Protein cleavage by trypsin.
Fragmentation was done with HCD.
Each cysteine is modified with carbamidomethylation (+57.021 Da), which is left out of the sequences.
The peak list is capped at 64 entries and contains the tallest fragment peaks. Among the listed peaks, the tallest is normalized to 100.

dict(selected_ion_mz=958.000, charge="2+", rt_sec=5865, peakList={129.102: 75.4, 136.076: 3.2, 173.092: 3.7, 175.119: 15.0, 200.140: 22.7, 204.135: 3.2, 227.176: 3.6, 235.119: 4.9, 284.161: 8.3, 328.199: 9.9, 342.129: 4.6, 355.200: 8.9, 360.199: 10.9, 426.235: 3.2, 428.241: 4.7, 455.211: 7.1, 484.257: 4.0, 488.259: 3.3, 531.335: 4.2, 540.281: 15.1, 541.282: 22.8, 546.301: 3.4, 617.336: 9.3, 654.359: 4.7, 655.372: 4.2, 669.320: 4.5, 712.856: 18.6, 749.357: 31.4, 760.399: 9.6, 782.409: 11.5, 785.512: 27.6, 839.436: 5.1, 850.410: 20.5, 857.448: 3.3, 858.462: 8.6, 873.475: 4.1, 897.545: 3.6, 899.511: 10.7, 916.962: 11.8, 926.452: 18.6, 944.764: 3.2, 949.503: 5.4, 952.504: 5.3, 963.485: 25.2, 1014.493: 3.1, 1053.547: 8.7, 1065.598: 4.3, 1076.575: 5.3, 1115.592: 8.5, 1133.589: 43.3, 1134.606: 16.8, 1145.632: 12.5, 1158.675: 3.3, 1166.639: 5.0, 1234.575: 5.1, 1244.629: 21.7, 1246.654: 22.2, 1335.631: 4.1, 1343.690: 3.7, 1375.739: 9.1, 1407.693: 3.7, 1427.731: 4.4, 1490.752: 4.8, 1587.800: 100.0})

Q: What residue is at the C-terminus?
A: Arginine, R.

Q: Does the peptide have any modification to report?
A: Yes. Modification list: deamidation on Q7.

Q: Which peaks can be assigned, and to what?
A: 136.08 Imm-Y | 175.12 y1 | 200.14 AK internal | 227.18 II internal | 328.20 b4 | 342.13 PDQ(+0.98) internal | 360.20 y3 | 455.21 PDQ(+0.98)I internal | 540.28 b6 | 669.32 b7 | 749.36 y6 | 782.41 b8 | 839.44 b9 | 850.41 y7 | 858.46 y15++ | 949.50 precursor-NH3++ | 952.50 b10 | 963.49 y8 | 1065.60 b11 | 1076.58 y9 | 1115.59 y10-H2O | 1133.59 y10 | 1166.64 b12 | 1246.65 y11 | 1375.74 y12 | 1490.75 y13 | 1587.80 y14

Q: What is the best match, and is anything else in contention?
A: AGAKPDQ(+0.98)IGIITPYEGQR, probability 0.99

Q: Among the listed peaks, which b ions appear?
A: b4, b6, b7, b8, b9, b10, b11 and b12.

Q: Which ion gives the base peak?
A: The peak at m/z 1587.800 is the ion y14, which here means the last 14 residues (PDQIGIITPYEGQR), charge 1+.

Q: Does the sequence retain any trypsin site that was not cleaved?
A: No missed sites.